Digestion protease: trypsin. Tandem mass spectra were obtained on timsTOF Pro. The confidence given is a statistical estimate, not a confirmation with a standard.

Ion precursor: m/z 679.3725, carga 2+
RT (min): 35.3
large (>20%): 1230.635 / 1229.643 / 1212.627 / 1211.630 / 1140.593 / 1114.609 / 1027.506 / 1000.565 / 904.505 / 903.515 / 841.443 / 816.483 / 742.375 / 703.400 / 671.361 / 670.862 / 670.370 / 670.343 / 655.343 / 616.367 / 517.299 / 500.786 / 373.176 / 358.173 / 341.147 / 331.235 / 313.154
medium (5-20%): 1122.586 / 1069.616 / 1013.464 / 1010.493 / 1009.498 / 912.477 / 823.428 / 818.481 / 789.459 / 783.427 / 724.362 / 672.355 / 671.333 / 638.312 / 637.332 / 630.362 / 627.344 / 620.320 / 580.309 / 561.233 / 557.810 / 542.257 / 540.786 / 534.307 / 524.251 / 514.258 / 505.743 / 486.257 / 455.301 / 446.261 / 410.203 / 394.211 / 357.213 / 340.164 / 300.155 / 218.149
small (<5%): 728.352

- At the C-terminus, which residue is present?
  Lysine [K].

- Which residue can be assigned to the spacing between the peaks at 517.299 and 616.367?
  With a residue mass of 99.068, valine (V) matches the gap of 99.068.

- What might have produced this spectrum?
  KDNPSLSVADIAK
Conf.: confident, 99%
Lower-ranked matches: none close

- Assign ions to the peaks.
  y2 218.149
int. ADI 300.155
y3 331.235
b3-H2O 340.164
b3-NH3 341.147
b3 358.173
y4 446.261
y10(2+) 500.786
b10-NH3(2+) 505.743
b10(2+) 514.258
y5 517.299
b5-H2O 524.251
b5 542.257
y11(2+) 557.810
y6 616.367
a6 627.344
b6-H2O 637.332
b6-NH3 638.312
b6 655.343
p-H2O(2+) 670.370
p-NH3(2+) 670.862
p-NH3(2+)+i 671.361
y7 703.400
b7-H2O 724.362
b7 742.375
y8 816.483
b8-H2O 823.428
b8 841.443
y9 903.515
b9 912.477
y10 1000.565
b10-H2O 1009.498
b10 1027.506
y11 1114.609
b11-H2O 1122.586
b11 1140.593
b12 1211.630
b12+i 1212.627
y12 1229.643
y12+i 1230.635